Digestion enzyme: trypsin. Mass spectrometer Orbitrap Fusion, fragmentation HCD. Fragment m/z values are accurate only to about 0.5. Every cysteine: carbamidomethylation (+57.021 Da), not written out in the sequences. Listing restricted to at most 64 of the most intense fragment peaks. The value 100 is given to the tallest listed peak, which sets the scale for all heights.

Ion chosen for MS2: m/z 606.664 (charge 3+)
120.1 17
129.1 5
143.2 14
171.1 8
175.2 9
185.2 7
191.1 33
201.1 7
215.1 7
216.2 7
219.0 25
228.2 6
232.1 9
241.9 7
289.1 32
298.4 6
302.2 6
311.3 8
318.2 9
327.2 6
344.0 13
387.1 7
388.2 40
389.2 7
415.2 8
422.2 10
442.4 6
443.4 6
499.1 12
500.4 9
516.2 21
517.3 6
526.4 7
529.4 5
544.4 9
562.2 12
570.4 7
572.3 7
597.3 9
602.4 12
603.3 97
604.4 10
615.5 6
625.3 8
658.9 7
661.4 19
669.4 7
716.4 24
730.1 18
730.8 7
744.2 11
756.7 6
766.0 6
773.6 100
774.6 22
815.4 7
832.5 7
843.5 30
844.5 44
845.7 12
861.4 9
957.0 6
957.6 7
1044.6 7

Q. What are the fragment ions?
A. 120.1 -> F immonium; 175.2 -> y1; 191.1 -> a2; 201.1 -> b2-H2O; 215.1 -> y2-NH3; 219.0 -> b2; 232.1 -> y2; 289.1 -> y3; 302.2 -> y6^2+; 318.2 -> b3; 388.2 -> y4; 389.2 -> y4 isotope; 516.2 -> y5; 517.3 -> y5 isotope; 562.2 -> b5; 603.3 -> y6; 604.4 -> y6 isotope; 661.4 -> b6; 716.4 -> y7; 773.6 -> y8; 774.6 -> y8 isotope; 843.5 -> b8-H2O; 844.5 -> y9; 845.7 -> y9 isotope; 861.4 -> b8; 957.6 -> y10; 1044.6 -> y11

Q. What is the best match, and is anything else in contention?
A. {"AFVEDVLSIAGISQVGGR": 0.99}

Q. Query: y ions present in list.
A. y1, y2, y3, y4, y5, y6, y7, y8, y9, y10 and y11.

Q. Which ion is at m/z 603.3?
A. Peak m/z 603.3 -> y6: the last 6 residues (SQVGGR), charge 1+.

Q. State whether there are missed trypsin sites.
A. None.